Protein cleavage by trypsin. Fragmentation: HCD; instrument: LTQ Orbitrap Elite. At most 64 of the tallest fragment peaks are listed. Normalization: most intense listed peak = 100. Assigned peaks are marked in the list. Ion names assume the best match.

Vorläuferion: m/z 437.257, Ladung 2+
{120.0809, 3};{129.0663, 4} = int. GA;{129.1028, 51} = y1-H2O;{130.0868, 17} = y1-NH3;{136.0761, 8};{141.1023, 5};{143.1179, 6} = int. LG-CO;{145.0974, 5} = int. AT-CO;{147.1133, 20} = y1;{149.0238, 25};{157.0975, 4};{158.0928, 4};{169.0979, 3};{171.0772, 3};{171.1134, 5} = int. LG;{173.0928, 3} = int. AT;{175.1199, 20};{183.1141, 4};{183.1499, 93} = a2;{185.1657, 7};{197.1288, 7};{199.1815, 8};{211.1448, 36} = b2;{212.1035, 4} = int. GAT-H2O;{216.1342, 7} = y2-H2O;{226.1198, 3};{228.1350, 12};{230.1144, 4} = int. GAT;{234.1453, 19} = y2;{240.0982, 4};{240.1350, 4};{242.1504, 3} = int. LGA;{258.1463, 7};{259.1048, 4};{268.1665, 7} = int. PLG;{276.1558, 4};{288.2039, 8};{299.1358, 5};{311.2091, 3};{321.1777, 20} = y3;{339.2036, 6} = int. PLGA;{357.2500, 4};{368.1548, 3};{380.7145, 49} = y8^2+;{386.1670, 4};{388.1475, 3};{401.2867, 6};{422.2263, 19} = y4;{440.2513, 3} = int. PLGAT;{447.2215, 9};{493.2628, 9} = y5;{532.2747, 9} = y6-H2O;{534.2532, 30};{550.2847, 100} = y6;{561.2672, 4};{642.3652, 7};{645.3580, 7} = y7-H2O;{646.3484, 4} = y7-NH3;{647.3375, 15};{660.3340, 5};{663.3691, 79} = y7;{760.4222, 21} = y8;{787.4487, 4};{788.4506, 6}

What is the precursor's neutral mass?
Mass (neutral) 872.499 Da, computed as (m/z − 1.00728) × 2.

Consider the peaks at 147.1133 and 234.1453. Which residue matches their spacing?
The residue matching the gap of 87.0320 is serine (S), residue mass 87.0320.

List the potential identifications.
* LPLGATSSK (very strong)

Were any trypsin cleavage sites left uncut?
No, none.